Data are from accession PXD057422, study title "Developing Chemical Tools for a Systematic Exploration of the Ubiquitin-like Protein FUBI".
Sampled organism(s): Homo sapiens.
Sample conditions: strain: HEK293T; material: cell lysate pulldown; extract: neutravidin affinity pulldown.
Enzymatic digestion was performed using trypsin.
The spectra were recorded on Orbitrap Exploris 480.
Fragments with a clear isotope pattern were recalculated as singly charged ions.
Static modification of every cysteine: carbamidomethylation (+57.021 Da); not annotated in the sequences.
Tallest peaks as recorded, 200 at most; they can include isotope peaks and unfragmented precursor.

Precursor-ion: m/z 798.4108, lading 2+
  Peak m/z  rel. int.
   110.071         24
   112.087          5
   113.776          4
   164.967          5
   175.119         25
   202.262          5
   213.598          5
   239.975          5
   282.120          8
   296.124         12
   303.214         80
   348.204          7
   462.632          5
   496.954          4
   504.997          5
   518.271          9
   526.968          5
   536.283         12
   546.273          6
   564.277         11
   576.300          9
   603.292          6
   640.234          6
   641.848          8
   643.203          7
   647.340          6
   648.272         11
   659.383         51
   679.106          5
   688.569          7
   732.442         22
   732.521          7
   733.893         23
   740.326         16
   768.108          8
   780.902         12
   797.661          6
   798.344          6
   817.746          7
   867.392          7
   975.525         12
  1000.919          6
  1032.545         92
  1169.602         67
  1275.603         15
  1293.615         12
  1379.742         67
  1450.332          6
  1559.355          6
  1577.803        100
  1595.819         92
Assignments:
1032.55,y(9)
1595.82,p
303.21,y(2)
1379.74,y(12)
1169.60,y(10)
175.12,y(1)
110.07,immonium H
733.89,y(13)(2+)
1275.60,b(12)-H2O
536.28,a(5)
975.53,y(8)
296.12,b(3)-H2O
1293.62,b(12)
564.28,b(5)
576.30,y(10)-H2O(2+)
641.85,y(11)(2+)
348.20,internal-PLH
546.27,b(5)-H2O
603.29,b(6)-H2O
112.09,immonium R-NH3
Hits:
1) ESPLHGTQNTIN[Deamidated]KR [confident, 98%]
Theoretical neutral mass: 1594.8063 Da
Precursor error: +0.4 ppm
Share of listed intensity explained: 62%
Source protein: Avidin (AVD, P02701)
Position in protein: 70-83
Neutral mass: 1594.807 Da
Order not shown by the fragments: T7-N12